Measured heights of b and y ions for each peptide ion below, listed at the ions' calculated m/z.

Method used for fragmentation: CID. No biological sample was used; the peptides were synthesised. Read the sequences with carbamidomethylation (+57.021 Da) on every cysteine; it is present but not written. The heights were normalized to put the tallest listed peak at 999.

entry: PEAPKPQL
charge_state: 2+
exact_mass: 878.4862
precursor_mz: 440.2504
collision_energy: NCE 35
peakList:
  - [227.103, 599, "b2"]
  - [298.140, 420, "b3"]
  - [357.213, 220, "y3"]
  - [374.703, 50, "b7^2+"]
  - [395.193, 10, "b4"]
  - [485.308, 70, "y4"]
  - [523.287, 40, "b5"]
  - [582.361, 629, "y5"]
  - [653.398, 999, "y6"]
  - [748.399, 40, "b7"]
  - [782.441, 150, "y7"]

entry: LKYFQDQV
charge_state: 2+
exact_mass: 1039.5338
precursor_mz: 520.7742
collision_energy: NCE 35
peakList:
  - [242.186, 509, "b2"]
  - [246.145, 50, "y2"]
  - [276.663, 10, "b4^2+"]
  - [361.172, 250, "y3"]
  - [398.205, 70, "b6^2+"]
  - [405.250, 100, "b3"]
  - [462.235, 410, "b7^2+"]
  - [464.232, 40, "y7^2+"]
  - [489.230, 320, "y4"]
  - [552.318, 240, "b4"]
  - [636.299, 100, "y5"]
  - [680.377, 420, "b5"]
  - [795.404, 240, "b6"]
  - [799.362, 999, "y6"]
  - [923.462, 280, "b7"]
  - [927.457, 30, "y7"]

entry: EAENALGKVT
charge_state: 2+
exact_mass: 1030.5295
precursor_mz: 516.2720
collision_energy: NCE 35
peakList:
  - [201.087, 80, "b2"]
  - [219.134, 210, "y2"]
  - [330.130, 30, "b3"]
  - [347.229, 90, "y3"]
  - [404.250, 619, "y4"]
  - [407.209, 490, "b8^2+"]
  - [416.232, 140, "y8^2+"]
  - [444.173, 60, "b4"]
  - [451.751, 30, "y9^2+"]
  - [456.743, 999, "b9^2+"]
  - [588.372, 90, "y6"]
  - [628.294, 150, "b6"]
  - [685.315, 60, "b7"]
  - [702.414, 100, "y7"]
  - [813.410, 509, "b8"]
  - [831.457, 80, "y8"]
  - [912.479, 599, "b9"]

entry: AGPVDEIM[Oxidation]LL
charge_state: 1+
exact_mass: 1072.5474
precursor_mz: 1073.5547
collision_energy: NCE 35
peakList:
  - [392.221, 30, "y3"]
  - [440.214, 60, "b5"]
  - [505.305, 100, "y4"]
  - [569.257, 90, "b6"]
  - [634.348, 30, "y5"]
  - [682.341, 330, "b7"]
  - [749.375, 70, "y6"]
  - [829.376, 370, "b8"]
  - [942.460, 999, "b9"]
  - [945.496, 230, "y8"]
  - [1002.518, 10, "y9"]

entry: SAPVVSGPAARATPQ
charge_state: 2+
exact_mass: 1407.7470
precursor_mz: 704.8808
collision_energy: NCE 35
peakList:
  - [244.129, 230, "y2"]
  - [345.177, 30, "y3"]
  - [355.198, 30, "b4"]
  - [357.698, 50, "y7^2+"]
  - [454.266, 80, "b5"]
  - [527.786, 20, "y11^2+"]
  - [541.298, 80, "b6"]
  - [572.315, 80, "y5"]
  - [583.320, 30, "b13^2+"]
  - [598.320, 100, "b7"]
  - [625.846, 999, "y13^2+"]
  - [631.846, 80, "b14^2+"]
  - [643.352, 40, "y6"]
  - [661.365, 20, "y14^2+"]
  - [695.372, 100, "b8"]
  - [766.409, 20, "b9"]
  - [811.442, 250, "y8"]
  - [837.446, 50, "b10"]
  - [868.464, 270, "y9"]
  - [955.496, 350, "y10"]
  - [993.548, 50, "b11"]
  - [1054.564, 100, "y11"]
  - [1064.585, 50, "b12"]
  - [1165.632, 669, "b13"]

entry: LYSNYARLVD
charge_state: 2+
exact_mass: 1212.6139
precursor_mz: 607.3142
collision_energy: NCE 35
peakList:
  - [233.113, 20, "y2"]
  - [277.155, 50, "b2"]
  - [346.197, 10, "y3"]
  - [364.187, 10, "b3"]
  - [434.719, 40, "b7^2+"]
  - [469.241, 10, "y8^2+"]
  - [478.230, 20, "b4"]
  - [491.261, 310, "b8^2+"]
  - [502.298, 50, "y4"]
  - [540.795, 999, "b9^2+"]
  - [550.772, 80, "y9^2+"]
  - [573.336, 120, "y5"]
  - [641.293, 40, "b5"]
  - [712.330, 20, "b6"]
  - [736.399, 40, "y6"]
  - [850.442, 40, "y7"]
  - [868.431, 70, "b7"]
  - [937.474, 230, "y8"]
  - [981.515, 210, "b8"]
  - [1080.584, 20, "b9"]

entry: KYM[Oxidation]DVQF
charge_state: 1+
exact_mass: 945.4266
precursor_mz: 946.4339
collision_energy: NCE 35
peakList:
  - [292.166, 30, "b2"]
  - [294.145, 20, "y2"]
  - [439.201, 120, "b3"]
  - [508.240, 290, "y4"]
  - [554.228, 500, "b4"]
  - [653.296, 999, "b5"]
  - [655.276, 80, "y5"]
  - [781.355, 739, "b6"]
  - [818.339, 230, "y6"]

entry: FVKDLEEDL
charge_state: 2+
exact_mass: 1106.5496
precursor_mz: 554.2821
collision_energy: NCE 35
peakList:
  - [247.129, 310, "y2"]
  - [375.239, 40, "b3"]
  - [376.171, 80, "y3"]
  - [431.221, 30, "b7^2+"]
  - [480.748, 50, "y8^2+"]
  - [488.735, 689, "b8^2+"]
  - [490.266, 50, "b4"]
  - [505.214, 130, "y4"]
  - [603.350, 180, "b5"]
  - [618.298, 20, "y5"]
  - [732.393, 280, "b6"]
  - [733.325, 180, "y6"]
  - [861.420, 999, "y7"]
  - [960.488, 30, "y8"]
  - [976.462, 340, "b8"]

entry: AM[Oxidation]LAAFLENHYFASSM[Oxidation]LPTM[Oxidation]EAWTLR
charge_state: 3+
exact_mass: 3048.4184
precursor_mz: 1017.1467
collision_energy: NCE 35
peakList:
  - [332.164, 10, "b3"]
  - [389.251, 130, "y3"]
  - [403.201, 10, "b4"]
  - [557.771, 40, "b10^2+"]
  - [560.776, 230, "y9^2+"]
  - [575.330, 170, "y4"]
  - [617.318, 90, "y10^2+"]
  - [621.307, 40, "b6"]
  - [646.367, 70, "y5"]
  - [690.836, 40, "y11^2+"]
  - [712.837, 30, "b12^2+"]
  - [734.391, 140, "b7"]
  - [748.356, 30, "b13^2+"]
  - [775.410, 110, "y6"]
  - [777.868, 130, "y13^2+"]
  - [791.872, 80, "b14^2+"]
  - [813.387, 120, "y14^2+"]
  - [835.388, 60, "b15^2+"]
  - [863.433, 30, "b8"]
  - [886.921, 60, "y15^2+"]
  - [908.905, 240, "b16^2+"]
  - [922.445, 40, "y7"]
  - [965.447, 549, "b17^2+"]
  - [968.453, 30, "y16^2+"]
  - [977.476, 20, "b9"]
  - [1023.493, 20, "y8"]
  - [1036.982, 30, "y17^2+"]
  - [1094.004, 40, "y18^2+"]
  - [1114.535, 30, "b10"]
  - [1120.546, 999, "y9"]
  - [1138.015, 50, "b20^2+"]
  - [1158.525, 60, "y19^2+"]
  - [1202.536, 50, "b21^2+"]
  - [1215.067, 120, "y20^2+"]
  - [1233.630, 170, "y10"]
  - [1238.055, 250, "b22^2+"]
  - [1277.598, 50, "b11"]
  - [1288.601, 100, "y21^2+"]
  - [1324.120, 120, "y22^2+"]
  - [1331.095, 340, "b23^2+"]
  - [1359.638, 70, "y23^2+"]
  - [1380.665, 50, "y11"]
  - [1381.619, 100, "b24^2+"]
  - [1424.667, 150, "b12"]
  - [1467.697, 30, "y12"]
  - [1495.704, 170, "b13"]
  - [1554.729, 30, "y13"]
  - [1582.736, 80, "b14"]
  - [1625.766, 20, "y14"]
  - [1669.768, 20, "b15"]
  - [1816.803, 30, "b16"]
  - [1929.887, 70, "b17"]

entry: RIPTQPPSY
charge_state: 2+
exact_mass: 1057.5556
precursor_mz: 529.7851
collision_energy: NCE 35
peakList:
  - [182.081, 30, "y1"]
  - [270.192, 60, "b2"]
  - [347.206, 20, "b6^2+"]
  - [366.166, 30, "y3"]
  - [395.732, 40, "b7^2+"]
  - [439.248, 90, "b8^2+"]
  - [463.219, 969, "y4"]
  - [468.293, 30, "b4"]
  - [591.277, 20, "y5"]
  - [596.352, 999, "b5"]
  - [693.404, 30, "b6"]
  - [789.378, 70, "y7"]
  - [790.457, 30, "b7"]
  - [877.489, 70, "b8"]

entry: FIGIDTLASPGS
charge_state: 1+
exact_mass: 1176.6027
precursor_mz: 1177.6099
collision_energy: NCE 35
peakList:
  - [546.292, 44, "b5"]
  - [632.325, 33, "y7"]
  - [647.340, 66, "b6"]
  - [747.352, 11, "y8"]
  - [760.424, 165, "b7"]
  - [831.461, 351, "b8"]
  - [917.457, 77, "y10"]
  - [918.493, 999, "b9"]
  - [1015.546, 33, "b10"]
  - [1072.567, 351, "b11"]

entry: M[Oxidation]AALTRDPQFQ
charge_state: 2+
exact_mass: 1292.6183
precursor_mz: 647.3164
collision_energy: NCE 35
peakList:
  - [219.080, 158, "b2"]
  - [290.117, 175, "b3"]
  - [294.145, 368, "y2"]
  - [388.192, 70, "b7^2+"]
  - [403.201, 140, "b4"]
  - [422.203, 53, "y3"]
  - [436.718, 35, "b8^2+"]
  - [446.220, 123, "y7^2+"]
  - [500.748, 210, "b9^2+"]
  - [502.762, 70, "y8^2+"]
  - [504.249, 88, "b5"]
  - [519.256, 543, "y4"]
  - [538.280, 53, "y9^2+"]
  - [573.799, 105, "y10^2+"]
  - [574.282, 999, "b10^2+"]
  - [634.283, 315, "y5"]
  - [660.350, 280, "b6"]
  - [775.377, 508, "b7"]
  - [790.384, 193, "y6"]
  - [872.429, 35, "b8"]
  - [891.432, 421, "y7"]
  - [1000.488, 526, "b9"]
  - [1004.516, 298, "y8"]
  - [1075.553, 158, "y9"]
  - [1147.556, 421, "b10"]

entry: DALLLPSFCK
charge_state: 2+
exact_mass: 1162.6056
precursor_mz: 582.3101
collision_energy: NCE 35
peakList:
  - [187.071, 40, "b2"]
  - [300.155, 290, "b3"]
  - [307.143, 10, "y2"]
  - [413.239, 370, "b4"]
  - [489.278, 140, "y8^2+"]
  - [526.324, 729, "b5"]
  - [541.244, 20, "y4"]
  - [623.376, 10, "b6"]
  - [638.297, 999, "y5"]
  - [751.381, 669, "y6"]
  - [857.477, 10, "b8"]
  - [864.465, 340, "y7"]
  - [977.549, 30, "y8"]
  - [1017.507, 40, "b9"]